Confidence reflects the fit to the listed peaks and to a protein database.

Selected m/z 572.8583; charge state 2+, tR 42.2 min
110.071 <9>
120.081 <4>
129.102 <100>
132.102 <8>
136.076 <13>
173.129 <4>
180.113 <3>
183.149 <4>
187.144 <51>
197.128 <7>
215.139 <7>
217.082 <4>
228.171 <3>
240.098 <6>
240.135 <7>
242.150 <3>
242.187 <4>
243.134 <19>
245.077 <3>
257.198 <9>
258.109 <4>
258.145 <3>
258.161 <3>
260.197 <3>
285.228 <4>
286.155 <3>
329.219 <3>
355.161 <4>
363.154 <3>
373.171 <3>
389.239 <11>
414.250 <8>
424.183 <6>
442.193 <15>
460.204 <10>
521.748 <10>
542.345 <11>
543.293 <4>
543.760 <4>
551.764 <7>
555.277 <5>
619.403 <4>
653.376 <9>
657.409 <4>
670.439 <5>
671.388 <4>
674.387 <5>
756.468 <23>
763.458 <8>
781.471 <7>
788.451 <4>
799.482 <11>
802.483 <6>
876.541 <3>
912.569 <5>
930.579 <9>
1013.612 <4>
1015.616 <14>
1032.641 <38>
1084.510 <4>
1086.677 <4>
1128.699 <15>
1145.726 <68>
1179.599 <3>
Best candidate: TLKKWVKEL
Confidence in the match: 0.99
Competing matches: -
PTMs: none | Chemical formula: C55H93N13O13 | Calculated monoisotopic mass: 1143.7016 Da | Intensity explained: 25% | Species: Homo sapiens | Measured neutral mass: 1143.702 Da | Residues the ladder does not order: T1-L2, K7-E8
Peak annotations:
110.071 <9> <unassigned>
120.081 <4> <unassigned>
129.102 <100> <unassigned>
132.102 <8> <y1+>
136.076 <13> <unassigned>
173.129 <4> <unassigned>
180.113 <3> <unassigned>
183.149 <4> <unassigned>
187.144 <51> <a2+>
197.128 <7> <b2-H2O+>
215.139 <7> <b2+>
217.082 <4> <unassigned>
228.171 <3> <unassigned>
240.098 <6> <unassigned>
240.135 <7> <unassigned>
242.150 <3> <unassigned>
242.187 <4> <unassigned>
243.134 <19> <y2-H2O+>
245.077 <3> <unassigned>
257.198 <9> <unassigned>
258.109 <4> <unassigned>
258.145 <3> <unassigned>
258.161 <3> <unassigned>
260.197 <3> <unassigned>
285.228 <4> <unassigned>
286.155 <3> <unassigned>
329.219 <3> <unassigned>
355.161 <4> <unassigned>
363.154 <3> <unassigned>
373.171 <3> <unassigned>
389.239 <11> <y3+>
414.250 <8> <int KWV>
424.183 <6> <unassigned>
442.193 <15> <unassigned>
460.204 <10> <unassigned>
521.748 <10> <unassigned>
542.345 <11> <int KKWV>
543.293 <4> <int WVKE>
543.760 <4> <unassigned>
551.764 <7> <unassigned>
555.277 <5> <unassigned>
619.403 <4> <unassigned>
653.376 <9> <unassigned>
657.409 <4> <b5+>
670.439 <5> <unassigned>
671.388 <4> <unassigned>
674.387 <5> <y5+>
756.468 <23> <unassigned>
763.458 <8> <unassigned>
781.471 <7> <unassigned>
788.451 <4> <unassigned>
799.482 <11> <unassigned>
802.483 <6> <y6+>
876.541 <3> <unassigned>
912.569 <5> <y7-H2O+>
930.579 <9> <y7+>
1013.612 <4> <b8+>
1015.616 <14> <unassigned>
1032.641 <38> <unassigned>
1084.510 <4> <unassigned>
1086.677 <4> <unassigned>
1128.699 <15> <unassigned>
1145.726 <68> <unassigned>
1179.599 <3> <unassigned>

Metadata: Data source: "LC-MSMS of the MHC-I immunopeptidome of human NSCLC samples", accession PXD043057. This sample is of Homo sapiens origin. The sample: material: lung tumor tissue; clinical group: non-small cell lung carcinoma; extract: MHC class I immunoprecipitation (W6/32), eluted peptides. The peptides were not produced by a protease digestion step. These spectra were measured on orbitrap.